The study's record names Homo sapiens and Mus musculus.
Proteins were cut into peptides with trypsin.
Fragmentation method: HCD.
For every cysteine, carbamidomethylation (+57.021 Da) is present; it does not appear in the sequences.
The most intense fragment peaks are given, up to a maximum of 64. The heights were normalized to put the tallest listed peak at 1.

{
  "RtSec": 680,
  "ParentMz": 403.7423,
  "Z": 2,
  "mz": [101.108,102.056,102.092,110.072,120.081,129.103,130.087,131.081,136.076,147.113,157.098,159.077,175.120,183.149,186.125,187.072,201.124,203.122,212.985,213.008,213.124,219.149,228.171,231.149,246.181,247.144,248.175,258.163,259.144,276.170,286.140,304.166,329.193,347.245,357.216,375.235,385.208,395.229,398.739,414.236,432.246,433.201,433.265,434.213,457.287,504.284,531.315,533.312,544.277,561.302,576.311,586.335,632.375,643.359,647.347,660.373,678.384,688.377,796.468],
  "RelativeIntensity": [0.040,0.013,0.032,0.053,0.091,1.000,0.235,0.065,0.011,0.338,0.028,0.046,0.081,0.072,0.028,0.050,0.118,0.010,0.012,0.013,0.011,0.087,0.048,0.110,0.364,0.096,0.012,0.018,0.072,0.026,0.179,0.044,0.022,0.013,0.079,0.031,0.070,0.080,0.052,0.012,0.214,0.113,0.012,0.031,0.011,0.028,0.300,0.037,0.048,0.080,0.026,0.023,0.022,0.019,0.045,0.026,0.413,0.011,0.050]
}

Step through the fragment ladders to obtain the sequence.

Since the precursor at m/z 403.7423 has charge 2+, its neutral mass is 805.470 Da.

y series read C-terminus first; origin at water plus a proton (19.018):
y1 147.113: +128.095 = K
y2 246.181: +99.068 = V
y? 432.246: +186.065 = a gap, perhaps W, or A + D, or E + G
y? 531.315: +99.069 = V
y? 678.384: +147.069 = F
Step from the last y ion to MH+: 128.09 = K

b series (read from the N-terminus; start 1.007, a proton):
b2 276.170: +275.163 = a gap, perhaps F + K
b3 375.235: +99.065 = V
b? 561.302: +186.067 = a gap, perhaps W, or A + D, or E + G
b? 660.373: +99.071 = V
Difference between MH+ less water and the last b ion: 128.09 = K

Result: KFV{186.067}VK, incomplete where a mass is shown.

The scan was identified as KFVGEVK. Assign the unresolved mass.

Gap 186.067 -> GE (186.064)
The whole peptide comes to 805.470 Da, against 805.470 measured.

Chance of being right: 0.98
Matched peaks:
ion	m/z
y1	147.113
y2	246.181
y4	432.246
y5	531.315
y6	678.384
b2	276.170
b3	375.235
b5	561.302
b6	660.373
y1-18	129.103
y1-17	130.087
y2-18	228.171
y3-18	357.216
y4-18	414.236
b2-18	258.163
b2-17	259.144
b5-17	544.277
a1	101.108
a2	248.175
a3	347.245
a5	533.312
a6	632.375
precursor-17^2+	395.229
int VG	157.098
int GE-28	159.077
int GE	187.072
int FV-28	219.149
int FV	247.144
int VGE	286.140
int FVG	304.166
int VGEV	385.208
immonium E	102.056
immonium F	120.081